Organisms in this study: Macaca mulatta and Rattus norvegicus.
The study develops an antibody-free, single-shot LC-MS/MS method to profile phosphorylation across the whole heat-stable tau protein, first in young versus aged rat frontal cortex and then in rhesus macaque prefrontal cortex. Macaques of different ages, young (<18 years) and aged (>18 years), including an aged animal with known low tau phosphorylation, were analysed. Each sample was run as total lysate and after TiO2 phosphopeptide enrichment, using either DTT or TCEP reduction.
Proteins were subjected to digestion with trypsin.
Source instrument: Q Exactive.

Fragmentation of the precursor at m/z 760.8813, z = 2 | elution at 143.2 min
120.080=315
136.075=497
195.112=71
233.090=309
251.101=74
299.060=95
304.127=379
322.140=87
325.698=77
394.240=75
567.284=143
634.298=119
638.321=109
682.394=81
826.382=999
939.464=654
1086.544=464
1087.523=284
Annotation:
567.284 y5
638.321 y6
826.382 y8
939.464 y9
251.101 b2
322.140 b3
233.090 b2-H2O
304.127 b3-H2O
120.080 Imm-F
136.075 Imm-Y
Assignment: YSALFLGMAYGATR
Match confidence: confident, 99%
Mods: none
Calculated monoisotopic mass: 1519.7493 Da
Cleavages seen: 6 of 13
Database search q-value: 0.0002
Observed mass: 1519.748 Da